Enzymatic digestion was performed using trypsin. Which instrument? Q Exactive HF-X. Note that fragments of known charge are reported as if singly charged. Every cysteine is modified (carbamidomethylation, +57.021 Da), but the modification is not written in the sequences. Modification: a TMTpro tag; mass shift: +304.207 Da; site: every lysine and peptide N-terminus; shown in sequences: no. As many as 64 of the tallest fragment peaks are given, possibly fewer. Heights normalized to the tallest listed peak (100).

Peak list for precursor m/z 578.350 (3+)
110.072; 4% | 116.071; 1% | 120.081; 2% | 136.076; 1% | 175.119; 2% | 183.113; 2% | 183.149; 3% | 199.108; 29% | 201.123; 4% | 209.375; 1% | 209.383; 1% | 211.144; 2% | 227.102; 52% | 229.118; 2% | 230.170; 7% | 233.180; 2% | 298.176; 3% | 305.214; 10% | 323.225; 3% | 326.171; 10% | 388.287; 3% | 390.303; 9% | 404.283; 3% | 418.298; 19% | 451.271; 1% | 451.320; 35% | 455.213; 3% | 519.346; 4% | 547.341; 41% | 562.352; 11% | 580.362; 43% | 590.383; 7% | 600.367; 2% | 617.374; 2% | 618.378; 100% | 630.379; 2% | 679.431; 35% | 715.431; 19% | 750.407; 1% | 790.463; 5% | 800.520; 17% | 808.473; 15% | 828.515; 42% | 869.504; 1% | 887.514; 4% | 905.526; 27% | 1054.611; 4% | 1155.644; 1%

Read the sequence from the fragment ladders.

Precursor m/z 578.350, charge 3+, neutral mass 1732.028 Da.

The y ions, taken from the C-terminus, build up from water plus a proton (19.018):
y1 451.320: +432.302 = K(+304.21)
y2 580.362: +129.042 = E
y3 679.431: +99.069 = V
y4 808.473: +129.042 = E
y5 905.526: +97.053 = P
From the end of the y ladder to the whole peptide (MH+): 827.51 = an unassigned stretch

b ions: N-terminus first, starting mass one proton (1.007):
b1 418.298: +417.291 = L/I with the terminal +304.21
b2 547.341: +129.043 = E
b3 618.378: +71.037 = A
b4 715.431: +97.053 = P
b5 828.515: +113.084 = L/I
b7 1054.611: +226.096 = possibly E + P (order not shown)
Last b ion to whole peptide (MH+, less water): 660.41 = an unassigned stretch

We match the spectrum to LEAPLPEVEK, calculated mass 1732.027 Da. The mass differences alone cannot distinguish L from I.

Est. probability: 0.99
Marked peaks:
y1 451.320
y2 580.362
y3 679.431
y4 808.473
y5 905.526
b1 418.298
b2 547.341
b3 618.378
b4 715.431
b5 828.515
b7 1054.611
y2-H2O 562.352
y4-H2O 790.463
y5-H2O 887.514
b3-H2O 600.367
a1 390.303
a2 519.346
a3 590.383
a5 800.520
internal PL-CO 183.149
internal PE-CO 199.108
internal EV-CO 201.123
internal PL 211.144
internal PE 227.102
internal EV 229.118
internal PEV 326.171
internal PEVE 455.213
intact tag 305.214